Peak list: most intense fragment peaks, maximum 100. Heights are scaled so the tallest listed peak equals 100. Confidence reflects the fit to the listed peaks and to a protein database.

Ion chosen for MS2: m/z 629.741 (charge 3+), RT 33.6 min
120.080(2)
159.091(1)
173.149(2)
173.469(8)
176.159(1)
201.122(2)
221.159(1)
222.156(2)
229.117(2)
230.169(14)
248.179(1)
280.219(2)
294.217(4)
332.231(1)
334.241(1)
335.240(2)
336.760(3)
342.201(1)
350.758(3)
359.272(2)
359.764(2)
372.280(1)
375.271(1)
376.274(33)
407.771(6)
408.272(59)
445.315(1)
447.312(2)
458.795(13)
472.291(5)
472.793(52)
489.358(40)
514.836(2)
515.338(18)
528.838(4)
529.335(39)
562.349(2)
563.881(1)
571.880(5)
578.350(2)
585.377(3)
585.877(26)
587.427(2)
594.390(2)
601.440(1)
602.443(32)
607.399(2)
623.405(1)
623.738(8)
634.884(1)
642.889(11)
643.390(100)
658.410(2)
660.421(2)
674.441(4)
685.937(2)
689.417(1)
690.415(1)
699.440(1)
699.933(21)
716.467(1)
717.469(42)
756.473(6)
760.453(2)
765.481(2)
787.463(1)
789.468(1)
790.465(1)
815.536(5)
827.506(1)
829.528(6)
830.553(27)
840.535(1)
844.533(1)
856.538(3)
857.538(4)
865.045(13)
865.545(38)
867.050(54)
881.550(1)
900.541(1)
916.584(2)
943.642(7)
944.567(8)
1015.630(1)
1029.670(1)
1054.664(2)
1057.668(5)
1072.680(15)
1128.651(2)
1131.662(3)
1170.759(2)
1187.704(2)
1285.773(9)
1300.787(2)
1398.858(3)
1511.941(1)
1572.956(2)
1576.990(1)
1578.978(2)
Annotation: y1 +K[TMT6plex] = 376.27; y2 +L = 489.36; y3 +I = 602.44; y4 +D = 717.47; y5 +L = 830.55; y6 +I = 943.64; y7 +E = 1072.68; y8 +D = 1187.70; y9 +L = 1300.79; b1 +[TMT6plex]-K[TMT6plex] = 587.43; b1^2 = 294.22; b2^2 +L = 350.76; b3 +D = 815.54; b3^2 = 408.27; b4^2 +E = 472.79; b5 +I = 1057.67; b5^2 = 529.34; b6^2 +L = 585.88; b7 +D = 1285.77; b7^2 = 643.39; b8 +I = 1398.86; b8^2 = 699.93; b9 +L = 1511.94; b9^2 = 756.47; y7-18 = 1054.66; a5 = 1029.67; precursor-18^3 = 623.74; int. LD-28 = 201.12; int. LD = 229.12; int. ILD = 342.20; cleaved tag = 230.17
Best match: [TMT6plex]-K[TMT6plex]LDEILDILK[TMT6plex] (firm)
Monoisotopic mass: 1886.2061 Da | From protein: proline--tRNA ligase (CTHT_0036140, G0S7A3) | Residues: 351-360 | Precursor neutral mass: 1886.201 Da

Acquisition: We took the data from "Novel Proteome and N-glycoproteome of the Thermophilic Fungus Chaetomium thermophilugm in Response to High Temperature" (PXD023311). Sample source (organism): Thermochaetoides thermophila. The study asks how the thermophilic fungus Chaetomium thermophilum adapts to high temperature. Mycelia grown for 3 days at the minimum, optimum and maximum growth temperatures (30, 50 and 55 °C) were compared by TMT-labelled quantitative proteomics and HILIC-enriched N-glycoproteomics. Recorded for this sample: strain: CGMCC 3.17990; material: mycelium; medium: CCM medium; time: 3 days growth; temperature: 30, 50 and 55 °C mixed in one TMT set; fraction: 12. enzyme=trypsin. Spectra from Q Exactive Plus, fragmentation method HCD.